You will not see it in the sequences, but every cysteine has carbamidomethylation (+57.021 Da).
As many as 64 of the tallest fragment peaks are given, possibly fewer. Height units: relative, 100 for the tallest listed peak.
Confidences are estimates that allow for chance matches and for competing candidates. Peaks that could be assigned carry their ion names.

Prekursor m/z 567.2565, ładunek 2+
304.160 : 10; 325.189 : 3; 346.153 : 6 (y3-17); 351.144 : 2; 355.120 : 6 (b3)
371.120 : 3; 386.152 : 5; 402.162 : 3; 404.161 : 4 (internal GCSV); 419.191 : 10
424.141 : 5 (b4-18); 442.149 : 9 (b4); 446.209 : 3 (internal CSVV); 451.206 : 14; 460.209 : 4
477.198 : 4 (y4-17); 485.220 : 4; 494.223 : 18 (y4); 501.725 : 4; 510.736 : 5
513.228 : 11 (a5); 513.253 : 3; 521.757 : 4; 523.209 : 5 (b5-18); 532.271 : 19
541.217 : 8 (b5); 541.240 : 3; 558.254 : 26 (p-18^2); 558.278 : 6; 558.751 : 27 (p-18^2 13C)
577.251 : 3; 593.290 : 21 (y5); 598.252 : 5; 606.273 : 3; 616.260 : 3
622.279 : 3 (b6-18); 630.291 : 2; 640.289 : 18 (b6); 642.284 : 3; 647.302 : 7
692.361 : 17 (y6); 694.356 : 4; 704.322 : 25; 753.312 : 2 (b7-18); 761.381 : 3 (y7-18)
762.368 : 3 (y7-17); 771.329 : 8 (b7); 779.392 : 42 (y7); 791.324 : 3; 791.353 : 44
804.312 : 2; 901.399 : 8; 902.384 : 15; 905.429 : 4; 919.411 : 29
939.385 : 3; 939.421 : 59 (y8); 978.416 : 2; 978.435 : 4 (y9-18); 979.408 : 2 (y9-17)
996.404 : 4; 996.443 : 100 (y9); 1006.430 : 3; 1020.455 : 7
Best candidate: HGCSVVMMGR
Probability: 99%
Next best: nothing close
Elemental formula: C44H76N16O13S3
Precursor mass error: +3.9 ppm
Matched intensity: 60%
Cleavages seen: 7 of 9
Order not shown by the fragments: M8-R10

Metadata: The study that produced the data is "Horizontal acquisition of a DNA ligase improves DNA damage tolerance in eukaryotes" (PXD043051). The material is from Adineta vaga. Experimental condition: material: whole animal soluble protein extract. Enzymatic digestion was performed using trypsin. Spectrometer: timsTOF Pro.